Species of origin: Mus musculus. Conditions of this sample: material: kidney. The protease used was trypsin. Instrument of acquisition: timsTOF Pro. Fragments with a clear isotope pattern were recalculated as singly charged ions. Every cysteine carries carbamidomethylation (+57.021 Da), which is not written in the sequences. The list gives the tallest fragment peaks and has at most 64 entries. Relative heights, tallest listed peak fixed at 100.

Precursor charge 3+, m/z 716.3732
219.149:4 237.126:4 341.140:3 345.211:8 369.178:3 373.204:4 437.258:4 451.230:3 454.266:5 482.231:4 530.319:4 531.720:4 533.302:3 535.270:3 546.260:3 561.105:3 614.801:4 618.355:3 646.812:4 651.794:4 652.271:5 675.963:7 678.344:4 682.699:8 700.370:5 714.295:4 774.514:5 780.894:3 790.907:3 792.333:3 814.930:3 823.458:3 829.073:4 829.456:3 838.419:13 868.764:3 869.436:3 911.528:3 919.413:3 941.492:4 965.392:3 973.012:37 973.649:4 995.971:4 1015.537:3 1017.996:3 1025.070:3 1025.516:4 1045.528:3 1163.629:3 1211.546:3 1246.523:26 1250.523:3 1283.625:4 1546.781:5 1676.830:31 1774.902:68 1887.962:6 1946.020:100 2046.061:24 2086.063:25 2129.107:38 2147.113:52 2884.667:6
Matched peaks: {"y11": 1546.781, "y12++ +E": 838.419, "y13 +V": 1774.902, "y14 +I": 1887.962, "y15++ +G": 973.012, "y16 +T": 2046.061, "b4": 373.204, "b5-H2O": 454.266, "b10-H2O++": 535.270, "a4": 345.211}
Best candidate: TTGIVETHFTFKELYFK[+86.0368]
How sure: 40%
Next best: something unlisted 60%
Precursor neutral mass: 2146.098 Da